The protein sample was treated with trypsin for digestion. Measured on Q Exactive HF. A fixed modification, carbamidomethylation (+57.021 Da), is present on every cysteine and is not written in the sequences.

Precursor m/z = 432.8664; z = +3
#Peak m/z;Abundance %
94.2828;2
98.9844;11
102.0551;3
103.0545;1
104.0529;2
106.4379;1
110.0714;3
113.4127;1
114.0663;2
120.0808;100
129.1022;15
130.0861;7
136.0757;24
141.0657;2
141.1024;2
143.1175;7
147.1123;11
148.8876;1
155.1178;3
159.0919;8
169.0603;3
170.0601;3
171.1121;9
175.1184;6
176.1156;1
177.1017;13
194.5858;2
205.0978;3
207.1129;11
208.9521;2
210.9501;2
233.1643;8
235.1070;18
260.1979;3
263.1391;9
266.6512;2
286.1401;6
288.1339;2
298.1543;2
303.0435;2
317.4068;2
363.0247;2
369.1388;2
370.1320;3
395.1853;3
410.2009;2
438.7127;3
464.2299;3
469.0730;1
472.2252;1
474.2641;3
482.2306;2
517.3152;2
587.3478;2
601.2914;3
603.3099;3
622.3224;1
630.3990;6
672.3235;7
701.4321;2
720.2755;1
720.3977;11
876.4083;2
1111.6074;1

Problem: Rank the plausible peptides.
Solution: EGFSGFAHWMK
Assignment confidence: 99%

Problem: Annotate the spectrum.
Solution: 147.1123 [y1], 464.2299 [y3], 601.2914 [y4], 672.3235 [y5], 410.2009 [y6^2+], 876.4083 [y7], 438.7127 [y7^2+], 482.2306 [y8^2+], 129.1022 [y1-H2O], 130.0861 [y1-NH3], 169.0603 [b2-H2O], 102.0551 [a1], 177.1017 [int. GF-CO], 205.0978 [int. GF], 207.1129 [int. FS-CO], 235.1070 [int. FS], 104.0529 [imm M], 110.0714 [imm H], 120.0808 [imm F], 159.0919 [imm W]